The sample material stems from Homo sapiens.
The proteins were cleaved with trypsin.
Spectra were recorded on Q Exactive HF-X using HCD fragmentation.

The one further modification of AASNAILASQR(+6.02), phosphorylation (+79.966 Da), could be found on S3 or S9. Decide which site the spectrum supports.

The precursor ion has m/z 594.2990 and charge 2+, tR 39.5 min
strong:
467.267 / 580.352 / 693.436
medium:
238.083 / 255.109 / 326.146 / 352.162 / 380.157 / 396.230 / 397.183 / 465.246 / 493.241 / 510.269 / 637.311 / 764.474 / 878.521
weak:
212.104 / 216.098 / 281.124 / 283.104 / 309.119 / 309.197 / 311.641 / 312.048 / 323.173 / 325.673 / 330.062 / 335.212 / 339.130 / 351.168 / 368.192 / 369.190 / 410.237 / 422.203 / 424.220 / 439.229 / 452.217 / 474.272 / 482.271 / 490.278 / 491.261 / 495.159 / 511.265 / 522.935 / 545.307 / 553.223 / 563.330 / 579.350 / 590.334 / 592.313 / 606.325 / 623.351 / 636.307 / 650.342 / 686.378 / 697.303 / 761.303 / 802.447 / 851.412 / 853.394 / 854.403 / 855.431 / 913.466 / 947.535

Agreement with y4 at 467.267, y5 at 580.352 and y6 at 693.436 is found for S3 but not for S9. It sits on S3: AAS(+79.97)NAILASQR(+6.02).

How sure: very strong
Fragment annotation:
mz,ion
580.352,y5
693.436,y6
467.267,y4
397.183,b5-H3PO4
396.230,y3
764.474,y7
510.269,b6-H3PO4
326.146,b4-H3PO4
878.521,y8
947.535,y9-H3PO4
474.272,y9-H3PO4 2+
216.098,internal-SQ
212.104,b3-H3PO4
495.159,b5
623.351,b7-H3PO4
545.307,precursor-H3PO4 2+
309.197,y2
563.330,y5-NH3